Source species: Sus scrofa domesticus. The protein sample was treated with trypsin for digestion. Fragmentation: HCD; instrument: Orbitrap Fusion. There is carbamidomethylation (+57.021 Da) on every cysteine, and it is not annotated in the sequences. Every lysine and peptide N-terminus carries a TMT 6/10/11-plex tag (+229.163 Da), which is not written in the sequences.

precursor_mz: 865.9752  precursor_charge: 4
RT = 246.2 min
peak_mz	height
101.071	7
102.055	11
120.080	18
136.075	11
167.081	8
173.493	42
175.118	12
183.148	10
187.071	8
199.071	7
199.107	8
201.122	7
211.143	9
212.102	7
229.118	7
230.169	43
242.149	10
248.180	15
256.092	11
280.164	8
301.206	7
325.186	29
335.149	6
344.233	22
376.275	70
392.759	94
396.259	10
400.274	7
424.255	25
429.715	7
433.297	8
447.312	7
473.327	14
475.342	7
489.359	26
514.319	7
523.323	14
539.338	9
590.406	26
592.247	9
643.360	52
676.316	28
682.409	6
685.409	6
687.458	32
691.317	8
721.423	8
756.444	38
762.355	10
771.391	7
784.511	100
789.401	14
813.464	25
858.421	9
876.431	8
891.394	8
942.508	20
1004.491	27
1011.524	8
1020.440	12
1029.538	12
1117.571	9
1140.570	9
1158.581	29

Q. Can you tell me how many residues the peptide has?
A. 28 amino acid residues.

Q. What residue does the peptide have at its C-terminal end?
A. K = lysine.

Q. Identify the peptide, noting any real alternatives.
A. AVNEIGESEPSLPLNVVIQDDEVPPTIK
Probability correct: 99%

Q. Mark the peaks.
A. y5 at 784.511, y5^2+ at 392.759, y1 at 376.275, b4 at 643.360, intact tag at 230.169, b5 at 756.444, y4 at 687.458, b9 at 1158.581, int PLN at 325.186, y3 at 590.406, y2 at 489.359, int PLNV at 424.255, b6 at 813.464, y4^2+ at 344.233, b7 at 942.508, int PLNVV at 523.323, b8 at 1029.538, immonium E at 102.055, int LP-CO at 183.148, int IQ at 242.149, int LP at 211.143, b9-H2O at 1140.570, int GE at 187.071, b8-H2O at 1011.524, int PT at 199.107, b2 at 400.274, b3 at 514.319, immonium Q at 101.071, int EV at 229.118, b1 at 301.206, int SL at 201.122

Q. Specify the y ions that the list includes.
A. y1, y2, y3, y4 and y5.

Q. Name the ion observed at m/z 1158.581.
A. m/z 1158.581 is b9: the first 9 residues (AVNEIGESE), charge 1+.